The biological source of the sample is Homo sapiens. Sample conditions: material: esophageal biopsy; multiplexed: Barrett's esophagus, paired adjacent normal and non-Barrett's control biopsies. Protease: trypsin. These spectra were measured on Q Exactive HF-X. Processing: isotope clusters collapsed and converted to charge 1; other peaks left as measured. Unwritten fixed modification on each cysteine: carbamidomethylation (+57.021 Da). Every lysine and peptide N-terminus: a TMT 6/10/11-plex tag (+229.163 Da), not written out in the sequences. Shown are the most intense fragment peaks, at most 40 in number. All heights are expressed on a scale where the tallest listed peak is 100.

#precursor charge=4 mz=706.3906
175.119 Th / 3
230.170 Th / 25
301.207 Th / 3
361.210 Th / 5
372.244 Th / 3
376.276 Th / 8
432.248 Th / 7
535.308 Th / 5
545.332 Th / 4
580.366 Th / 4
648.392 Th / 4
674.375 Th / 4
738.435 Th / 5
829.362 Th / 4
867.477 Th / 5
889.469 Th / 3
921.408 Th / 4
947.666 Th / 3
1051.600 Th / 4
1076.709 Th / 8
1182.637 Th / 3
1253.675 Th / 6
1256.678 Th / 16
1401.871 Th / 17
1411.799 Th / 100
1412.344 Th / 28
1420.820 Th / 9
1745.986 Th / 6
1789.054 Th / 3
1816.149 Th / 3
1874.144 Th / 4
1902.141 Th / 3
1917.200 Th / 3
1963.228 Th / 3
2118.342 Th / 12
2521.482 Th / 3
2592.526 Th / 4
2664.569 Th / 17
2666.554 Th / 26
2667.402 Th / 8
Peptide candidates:
#1 LKYGQTIRPICLPCTEGTTR (tentative)
What each peak is: y1 175.119 | y8 921.408 | b11 1789.054 | b12 1902.141 | b8-NH3 1401.871 | a12 1874.144 | cleaved tag 230.170